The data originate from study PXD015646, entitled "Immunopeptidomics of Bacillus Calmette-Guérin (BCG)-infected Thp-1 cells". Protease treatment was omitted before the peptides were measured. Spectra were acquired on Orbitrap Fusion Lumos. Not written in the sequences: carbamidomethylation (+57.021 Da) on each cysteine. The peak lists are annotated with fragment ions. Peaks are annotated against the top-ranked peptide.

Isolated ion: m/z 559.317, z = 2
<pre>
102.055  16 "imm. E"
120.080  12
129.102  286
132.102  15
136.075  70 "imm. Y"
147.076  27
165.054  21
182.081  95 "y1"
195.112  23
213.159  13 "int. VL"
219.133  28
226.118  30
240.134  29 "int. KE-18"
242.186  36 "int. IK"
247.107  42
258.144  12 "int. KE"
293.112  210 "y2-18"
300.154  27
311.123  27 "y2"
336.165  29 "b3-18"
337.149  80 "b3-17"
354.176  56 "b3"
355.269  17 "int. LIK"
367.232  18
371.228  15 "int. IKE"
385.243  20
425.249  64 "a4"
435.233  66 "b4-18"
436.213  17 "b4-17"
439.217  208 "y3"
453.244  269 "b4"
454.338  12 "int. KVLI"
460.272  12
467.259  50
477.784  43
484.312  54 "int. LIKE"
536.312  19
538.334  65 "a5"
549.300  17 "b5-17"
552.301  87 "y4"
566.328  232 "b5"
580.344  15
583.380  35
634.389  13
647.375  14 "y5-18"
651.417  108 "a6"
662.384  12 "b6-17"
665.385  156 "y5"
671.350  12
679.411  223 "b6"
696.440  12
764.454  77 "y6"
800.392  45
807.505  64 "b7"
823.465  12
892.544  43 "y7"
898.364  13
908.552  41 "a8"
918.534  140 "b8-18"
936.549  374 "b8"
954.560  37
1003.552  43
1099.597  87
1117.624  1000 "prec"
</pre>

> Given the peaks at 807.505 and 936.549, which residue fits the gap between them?
The spacing of 129.044 matches glutamate (E), whose residue mass is 129.043.

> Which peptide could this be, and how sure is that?
[-17.0265]-QNKVLIKEY
Assignment confidence: secure
Other candidates: none

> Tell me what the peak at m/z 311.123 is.
Ion y2 is the peak at m/z 311.123: the last 2 residues (EY), charge 1+.

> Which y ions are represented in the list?
y1, y2, y3, y4, y5, y6 and y7.

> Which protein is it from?
Testis-specific Y-encoded-like protein 5 (TSPYL5, Q86VY4, Homo sapiens), residues 305 to 313.

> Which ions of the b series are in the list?
b3, b4, b5, b6, b7 and b8.